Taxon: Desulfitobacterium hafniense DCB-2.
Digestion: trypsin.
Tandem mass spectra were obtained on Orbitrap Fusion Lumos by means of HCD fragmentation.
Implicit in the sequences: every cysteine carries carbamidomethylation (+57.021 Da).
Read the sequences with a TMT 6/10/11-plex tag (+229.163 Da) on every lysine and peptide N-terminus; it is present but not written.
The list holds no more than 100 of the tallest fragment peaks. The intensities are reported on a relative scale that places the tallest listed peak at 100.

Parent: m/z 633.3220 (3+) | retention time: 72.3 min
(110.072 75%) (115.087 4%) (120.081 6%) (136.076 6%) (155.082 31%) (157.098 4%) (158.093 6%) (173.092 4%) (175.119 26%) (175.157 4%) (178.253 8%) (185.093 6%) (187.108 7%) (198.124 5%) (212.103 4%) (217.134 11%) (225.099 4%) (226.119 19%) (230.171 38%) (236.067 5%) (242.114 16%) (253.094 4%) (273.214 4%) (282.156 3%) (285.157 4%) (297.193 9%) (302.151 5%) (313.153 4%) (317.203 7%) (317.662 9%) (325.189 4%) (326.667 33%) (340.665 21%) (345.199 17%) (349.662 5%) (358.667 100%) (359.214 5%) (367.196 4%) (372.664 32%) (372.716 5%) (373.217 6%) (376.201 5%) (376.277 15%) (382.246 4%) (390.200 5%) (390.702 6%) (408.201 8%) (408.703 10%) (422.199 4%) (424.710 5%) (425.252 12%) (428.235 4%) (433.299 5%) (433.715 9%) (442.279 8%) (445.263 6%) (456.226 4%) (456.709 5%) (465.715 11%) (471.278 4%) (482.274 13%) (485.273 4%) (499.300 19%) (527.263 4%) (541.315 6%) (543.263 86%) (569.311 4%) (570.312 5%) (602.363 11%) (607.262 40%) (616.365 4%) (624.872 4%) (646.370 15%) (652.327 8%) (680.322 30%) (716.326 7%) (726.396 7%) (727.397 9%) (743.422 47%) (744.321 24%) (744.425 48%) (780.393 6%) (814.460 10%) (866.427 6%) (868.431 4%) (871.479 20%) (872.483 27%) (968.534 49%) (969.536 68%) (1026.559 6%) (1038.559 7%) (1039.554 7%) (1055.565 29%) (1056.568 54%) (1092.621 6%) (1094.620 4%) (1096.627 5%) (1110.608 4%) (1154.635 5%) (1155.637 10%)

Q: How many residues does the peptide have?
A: 16 residues.

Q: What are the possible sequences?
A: DM[Oxidation]DHVSPGAPFGPGIR, 99%

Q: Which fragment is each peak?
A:
ion	m/z
imm(H)	110.072
imm(F)	120.081
y1-NH3	158.093
y1	175.119
int(GPG)	212.103
int(PGA)	226.119
cleaved tag	230.171
int(SPG)	242.114
int(PFG)	302.151
int(SPGA)	313.153
a1	317.203
int(GPGI)	325.189
b1	345.199
b4^2	372.664
b5^2	422.199
y4-NH3	425.252
b2-CH4SO	428.235
y4	442.279
int(PFGPG)	456.226
b6-H2O^2	456.709
b6^2	465.715
y5-NH3	482.274
y5	499.300
int(PGAPFG)	527.263
b3-CH4SO	543.263
y12-NH3^2	569.311
b3	607.262
y6	646.370
b4-CH4SO	680.322
a4	716.326
y7-NH3	726.396
y7	743.422
b4	744.321
y8	814.460
b6-CH4SO	866.427
y9	871.479
y10	968.534
y11	1055.565
y12	1154.635